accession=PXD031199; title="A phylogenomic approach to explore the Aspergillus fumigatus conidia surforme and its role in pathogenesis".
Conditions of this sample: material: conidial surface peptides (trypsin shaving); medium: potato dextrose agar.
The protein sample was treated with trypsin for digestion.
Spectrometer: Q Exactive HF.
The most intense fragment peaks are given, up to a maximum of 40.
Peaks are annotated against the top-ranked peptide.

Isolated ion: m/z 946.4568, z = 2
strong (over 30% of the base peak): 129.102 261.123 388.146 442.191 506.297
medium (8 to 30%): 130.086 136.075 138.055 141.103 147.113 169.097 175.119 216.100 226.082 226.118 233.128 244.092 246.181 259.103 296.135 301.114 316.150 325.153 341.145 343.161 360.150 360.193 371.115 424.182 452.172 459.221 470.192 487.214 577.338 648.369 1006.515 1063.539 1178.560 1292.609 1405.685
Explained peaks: 147.113 y1 +K; 246.181 y2 +V; 506.297 y4 +PY; 577.338 y5 +A; 648.369 y6 +A; 1006.515 y10; 1063.539 y11 +G; 1178.560 y12 +D; 1292.609 y13 +N; 1405.685 y14 +I; 259.103 b3 +SGN; 388.146 b4 +E; 487.214 b5 +V; 129.102 y1-18; 130.086 y1-17; 371.115 b4-17; 470.192 b5-17; 360.150 a4; 459.221 a5; 141.103 internal-AP-28; 169.097 internal-AP; 216.100 internal-NE-28; 226.082 internal-NE-18; 233.128 internal-PY-28; 244.092 internal-NE; 261.123 internal-PY; 301.114 internal-GNE; 325.153 internal-NEV-18; 343.161 internal-NEV; 360.193 internal-PYV; 136.075 immonium Y
Rank 1: SGNEVINDGPSSSAAPYVK (confident, 99%)
Mods: none
Precursor mass error: +1.6 ppm
Matched intensity: 83%
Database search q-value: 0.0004
Specificity: one end was not made by the enzyme